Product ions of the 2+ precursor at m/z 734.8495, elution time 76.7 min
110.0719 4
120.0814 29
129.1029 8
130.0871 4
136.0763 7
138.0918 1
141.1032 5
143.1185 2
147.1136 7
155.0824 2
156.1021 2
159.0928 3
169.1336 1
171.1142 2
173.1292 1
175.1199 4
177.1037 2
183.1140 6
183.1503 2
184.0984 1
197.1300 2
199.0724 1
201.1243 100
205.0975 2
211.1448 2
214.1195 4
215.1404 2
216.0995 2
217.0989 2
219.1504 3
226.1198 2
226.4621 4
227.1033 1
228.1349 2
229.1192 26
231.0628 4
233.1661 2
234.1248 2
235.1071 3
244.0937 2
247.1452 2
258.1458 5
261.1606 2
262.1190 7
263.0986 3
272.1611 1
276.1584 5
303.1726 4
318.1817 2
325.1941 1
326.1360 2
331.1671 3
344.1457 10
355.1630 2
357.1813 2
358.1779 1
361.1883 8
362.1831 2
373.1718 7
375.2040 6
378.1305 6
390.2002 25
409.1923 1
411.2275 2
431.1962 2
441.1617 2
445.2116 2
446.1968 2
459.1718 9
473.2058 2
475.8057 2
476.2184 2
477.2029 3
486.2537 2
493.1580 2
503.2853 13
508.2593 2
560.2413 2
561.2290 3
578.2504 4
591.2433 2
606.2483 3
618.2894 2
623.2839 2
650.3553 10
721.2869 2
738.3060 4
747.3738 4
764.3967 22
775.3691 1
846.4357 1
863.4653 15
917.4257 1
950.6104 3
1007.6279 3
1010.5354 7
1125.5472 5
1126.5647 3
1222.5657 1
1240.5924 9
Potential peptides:
1) DLDDFVNFINEK: 0.99
Modifications: none | Monoisotopic mass: 1467.6882 Da | Error: -2.5 ppm | Cleavages seen: 10 of 11 | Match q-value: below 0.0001 | Measured neutral mass: 1467.684 Da
Explained peaks: 120.0814 Imm-F | 129.1029 y1-H2O | 130.0871 y1-NH3 | 147.1136 y1 | 201.1243 a2 | 214.1195 internal VN | 216.0995 internal NE-CO | 219.1504 internal FV-CO | 228.1349 internal IN | 229.1192 b2 | 231.0628 internal DD | 233.1661 internal FI-CO | 234.1248 internal NF-CO | 244.0937 internal NE | 247.1452 internal FV | 258.1458 y2-H2O | 261.1606 internal FI | 262.1190 internal NF | 276.1584 y2 | 326.1360 b3-H2O | 344.1457 b3 | 357.1813 internal INE | 361.1883 internal FVN | 373.1718 y3-NH3 | 375.2040 internal NFI | 378.1305 internal DDF | 390.2002 y3 | 441.1617 b4-H2O | 459.1718 b4 | 476.2184 internal DFVN | 477.2029 internal DDFV | 486.2537 y4-NH3 | 503.2853 y4 | 508.2593 internal FVNF | 578.2504 a5 | 606.2483 b5 | 650.3553 y5 | 747.3738 y6-NH3 | 764.3967 y6 | 846.4357 y7-NH3 | 863.4653 y7 | 1010.5354 y8 | 1240.5924 y10

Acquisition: Peptides were produced with trypsin as the protease. The data were collected using HCD fragmentation.